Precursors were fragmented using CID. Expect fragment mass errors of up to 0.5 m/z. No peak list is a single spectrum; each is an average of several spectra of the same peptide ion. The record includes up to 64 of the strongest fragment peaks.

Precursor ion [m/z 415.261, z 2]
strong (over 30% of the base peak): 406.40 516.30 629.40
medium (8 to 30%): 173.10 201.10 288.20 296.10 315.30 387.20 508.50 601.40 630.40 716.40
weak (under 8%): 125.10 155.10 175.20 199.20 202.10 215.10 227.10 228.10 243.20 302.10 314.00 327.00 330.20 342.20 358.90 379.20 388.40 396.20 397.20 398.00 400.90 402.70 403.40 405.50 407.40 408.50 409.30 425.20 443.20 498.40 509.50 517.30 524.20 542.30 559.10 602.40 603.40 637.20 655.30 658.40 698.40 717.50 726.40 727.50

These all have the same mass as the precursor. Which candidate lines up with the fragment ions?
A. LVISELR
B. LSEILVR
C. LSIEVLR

Final answer: C, LSIEVLR.

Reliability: 99%
Annotated peaks: y1 +R 175.20, y2 +L 288.20, y3 +V 387.20, y4 +E 516.30, y5 +I 629.40, y5^2 315.30, y6 +S 716.40, b2 +LS 201.10, b4 +IE 443.20, b5 +V 542.30, b6 +L 655.30, y6-18 698.40, b3-18 296.10, b5-18 524.20, a2 173.10, precursor-18^2 406.40, y3 M+1 388.40, y4 M+1 517.30, y5 M+1 630.40, y6 M+1 717.50